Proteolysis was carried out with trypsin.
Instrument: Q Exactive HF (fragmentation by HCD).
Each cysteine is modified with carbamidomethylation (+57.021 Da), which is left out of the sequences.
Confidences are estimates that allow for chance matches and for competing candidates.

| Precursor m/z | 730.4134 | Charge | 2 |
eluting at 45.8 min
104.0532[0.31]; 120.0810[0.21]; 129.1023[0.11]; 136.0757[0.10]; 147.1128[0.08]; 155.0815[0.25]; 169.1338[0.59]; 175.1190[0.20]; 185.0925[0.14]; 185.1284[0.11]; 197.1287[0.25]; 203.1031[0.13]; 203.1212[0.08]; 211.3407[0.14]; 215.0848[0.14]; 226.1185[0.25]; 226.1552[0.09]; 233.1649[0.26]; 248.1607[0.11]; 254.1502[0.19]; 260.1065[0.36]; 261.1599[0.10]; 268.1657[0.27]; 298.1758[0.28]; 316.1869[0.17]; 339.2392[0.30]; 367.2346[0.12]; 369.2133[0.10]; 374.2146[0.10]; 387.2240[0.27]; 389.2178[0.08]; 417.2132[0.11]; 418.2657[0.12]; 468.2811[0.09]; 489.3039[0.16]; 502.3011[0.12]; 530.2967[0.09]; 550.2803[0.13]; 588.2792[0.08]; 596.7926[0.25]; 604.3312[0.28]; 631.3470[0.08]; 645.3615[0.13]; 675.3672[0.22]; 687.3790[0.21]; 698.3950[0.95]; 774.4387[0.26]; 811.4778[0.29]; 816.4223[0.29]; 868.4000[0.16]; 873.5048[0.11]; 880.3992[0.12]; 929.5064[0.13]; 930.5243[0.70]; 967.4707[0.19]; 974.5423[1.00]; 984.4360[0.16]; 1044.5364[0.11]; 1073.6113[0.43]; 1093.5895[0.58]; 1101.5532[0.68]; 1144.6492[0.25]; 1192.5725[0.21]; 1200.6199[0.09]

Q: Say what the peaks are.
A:
m/z 175.12: y(1) +R
m/z 698.40: y(6)
m/z 811.48: y(7) +I
m/z 974.54: y(8) +Y
m/z 1073.61: y(9) +V
m/z 1144.65: y(10) +A
m/z 203.10: b(2) +TT
m/z 316.19: b(3) +L
m/z 387.22: b(4) +A
m/z 185.09: b(2)-H2O
m/z 298.18: b(3)-H2O
m/z 369.21: b(4)-H2O
m/z 468.28: b(5)-H2O
m/z 631.35: b(6)-H2O
m/z 136.08: immonium Y

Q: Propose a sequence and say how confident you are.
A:
1. TTLAVYIPQQGIR 90%
Likely interfering peptide: GAMVGDLEALEAQR, charge 2, m/z 730.36; its peaks: b(3) 260.11, y(3) 374.21, y(6) 687.38, y(7) 816.42, y(8) 929.51, y(9) 1044.54, y(10) 1101.55, y(11) 1200.62